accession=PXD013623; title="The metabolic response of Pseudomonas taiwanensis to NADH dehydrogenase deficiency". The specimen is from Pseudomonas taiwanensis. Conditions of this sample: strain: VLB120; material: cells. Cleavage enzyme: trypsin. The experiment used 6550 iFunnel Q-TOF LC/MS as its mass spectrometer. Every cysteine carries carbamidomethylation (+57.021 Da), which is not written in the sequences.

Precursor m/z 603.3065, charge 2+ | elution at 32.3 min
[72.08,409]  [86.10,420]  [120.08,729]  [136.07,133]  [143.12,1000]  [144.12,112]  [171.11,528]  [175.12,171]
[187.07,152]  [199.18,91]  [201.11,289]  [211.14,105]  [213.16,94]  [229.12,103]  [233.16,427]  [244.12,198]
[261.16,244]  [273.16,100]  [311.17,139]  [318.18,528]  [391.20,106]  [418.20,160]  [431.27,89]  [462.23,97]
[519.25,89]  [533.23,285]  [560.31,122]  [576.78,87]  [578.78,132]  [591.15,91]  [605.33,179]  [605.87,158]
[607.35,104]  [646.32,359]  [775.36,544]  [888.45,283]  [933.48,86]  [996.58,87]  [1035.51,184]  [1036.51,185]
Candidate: AVFLEIDQDR
Probability: 99%
Error: -8.6 ppm
Ions assigned:
[72.08,409][Imm-V]  [86.10,420][Imm-L/I]  [120.08,729][Imm-F]  [136.07,133][unassigned]  [143.12,1000][a2]  [144.12,112][unassigned]  [171.11,528][b2]  [175.12,171][y1]
[187.07,152][unassigned]  [199.18,91][unassigned]  [201.11,289][unassigned]  [211.14,105][unassigned]  [213.16,94][unassigned]  [229.12,103][int ID]  [233.16,427][unassigned]  [244.12,198][unassigned]
[261.16,244][int FL]  [273.16,100][unassigned]  [311.17,139][unassigned]  [318.18,528][b3]  [391.20,106][unassigned]  [418.20,160][y3]  [431.27,89][b4]  [462.23,97][unassigned]
[519.25,89][unassigned]  [533.23,285][y4]  [560.31,122][b5]  [576.78,87][unassigned]  [578.78,132][unassigned]  [591.15,91][unassigned]  [605.33,179][unassigned]  [605.87,158][unassigned]
[607.35,104][unassigned]  [646.32,359][y5]  [775.36,544][y6]  [888.45,283][y7]  [933.48,86][unassigned]  [996.58,87][unassigned]  [1035.51,184][y8]  [1036.51,185][y8 13C]